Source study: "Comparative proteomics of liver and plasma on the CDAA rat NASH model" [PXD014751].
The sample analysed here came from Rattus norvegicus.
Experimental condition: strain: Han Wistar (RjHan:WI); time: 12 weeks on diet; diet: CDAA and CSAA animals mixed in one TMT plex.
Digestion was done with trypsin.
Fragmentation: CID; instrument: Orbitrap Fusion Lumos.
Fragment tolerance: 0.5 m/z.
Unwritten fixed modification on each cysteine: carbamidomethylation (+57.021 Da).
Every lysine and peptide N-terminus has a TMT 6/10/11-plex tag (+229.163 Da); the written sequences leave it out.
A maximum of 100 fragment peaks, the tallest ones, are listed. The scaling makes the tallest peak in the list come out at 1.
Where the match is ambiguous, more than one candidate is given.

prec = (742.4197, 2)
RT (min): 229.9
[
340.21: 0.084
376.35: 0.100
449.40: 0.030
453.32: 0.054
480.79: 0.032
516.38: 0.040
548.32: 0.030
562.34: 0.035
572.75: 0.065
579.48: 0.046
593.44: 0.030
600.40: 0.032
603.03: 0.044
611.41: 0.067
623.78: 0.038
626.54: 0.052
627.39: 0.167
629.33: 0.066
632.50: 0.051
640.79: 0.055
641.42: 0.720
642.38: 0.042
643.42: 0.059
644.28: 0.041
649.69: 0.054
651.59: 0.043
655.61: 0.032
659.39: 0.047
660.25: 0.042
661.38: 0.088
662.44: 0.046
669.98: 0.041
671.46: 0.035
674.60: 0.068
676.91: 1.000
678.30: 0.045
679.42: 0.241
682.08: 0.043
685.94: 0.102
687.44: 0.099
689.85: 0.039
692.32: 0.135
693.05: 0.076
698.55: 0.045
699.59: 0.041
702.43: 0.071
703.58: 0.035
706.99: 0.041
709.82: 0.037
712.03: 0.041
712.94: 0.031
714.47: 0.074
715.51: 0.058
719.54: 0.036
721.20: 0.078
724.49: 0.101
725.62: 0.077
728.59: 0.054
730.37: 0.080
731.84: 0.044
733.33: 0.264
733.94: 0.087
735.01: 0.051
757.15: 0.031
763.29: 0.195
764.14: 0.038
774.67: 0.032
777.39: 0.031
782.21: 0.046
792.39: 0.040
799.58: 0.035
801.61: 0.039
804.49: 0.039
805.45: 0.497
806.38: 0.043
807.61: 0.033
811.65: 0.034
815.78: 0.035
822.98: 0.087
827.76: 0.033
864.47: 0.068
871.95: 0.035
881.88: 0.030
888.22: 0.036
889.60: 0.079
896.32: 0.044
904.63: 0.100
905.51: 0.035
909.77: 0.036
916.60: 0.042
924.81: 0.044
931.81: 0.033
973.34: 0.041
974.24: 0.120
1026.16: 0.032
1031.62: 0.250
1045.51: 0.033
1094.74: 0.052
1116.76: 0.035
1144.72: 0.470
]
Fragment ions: 340.21 (y3 +HAL), 453.32 (y4 +L), 679.42 (y6 +PE), 792.39 (y7 +L), 692.32 (b4), 805.45 (b5 +L), 1031.62 (b7 +PE), 1144.72 (b8 +L), 641.42 (b9^2 +H), 676.91 (b10^2 +A), 661.38 (y6-H2O), 733.33 (prec-H2O^2), 662.44 (y6-H2O M+1), 806.38 (b5 M+1)
Proposed sequence: DFSLLPELHAL [99%]
Mass error: -2.5 ppm | Peptide ends: one end was not made by the enzyme | Order not shown by the fragments: D1-L4, P6-E7